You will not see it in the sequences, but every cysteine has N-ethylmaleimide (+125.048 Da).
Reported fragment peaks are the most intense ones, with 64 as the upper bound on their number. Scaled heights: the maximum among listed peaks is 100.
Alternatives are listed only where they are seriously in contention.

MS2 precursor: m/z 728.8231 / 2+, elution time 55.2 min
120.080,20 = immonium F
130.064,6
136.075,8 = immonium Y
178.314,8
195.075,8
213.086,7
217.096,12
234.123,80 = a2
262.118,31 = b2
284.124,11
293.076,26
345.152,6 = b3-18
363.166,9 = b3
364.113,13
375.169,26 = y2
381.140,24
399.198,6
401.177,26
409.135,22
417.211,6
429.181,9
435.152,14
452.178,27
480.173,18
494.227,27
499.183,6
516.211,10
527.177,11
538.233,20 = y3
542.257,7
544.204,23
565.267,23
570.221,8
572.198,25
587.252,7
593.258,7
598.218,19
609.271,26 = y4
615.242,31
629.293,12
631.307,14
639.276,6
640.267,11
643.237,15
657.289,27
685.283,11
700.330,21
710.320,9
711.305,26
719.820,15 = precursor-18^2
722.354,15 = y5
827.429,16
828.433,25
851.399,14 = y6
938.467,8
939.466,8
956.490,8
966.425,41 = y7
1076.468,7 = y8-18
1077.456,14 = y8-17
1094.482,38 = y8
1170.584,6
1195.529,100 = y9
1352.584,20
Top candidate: NFTQDEIAYCK - 99%
Chemical formula: C64H93N15O22S | Backbone bonds with an ion: 8 of 10 | Observed mass: 1455.632 Da | Order taken from the database: N1-F2, C10-K11

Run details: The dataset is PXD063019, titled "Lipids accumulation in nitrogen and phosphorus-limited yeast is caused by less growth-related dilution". The study covers Yarrowia lipolytica and Rhodotorula toruloides. Conditions of this sample: strain: IFO0880; material: cells; method: label-free data-dependent acquisition, Orbitrap Fusion Lumos. The protease used was trypsin. Fragmentation: HCD.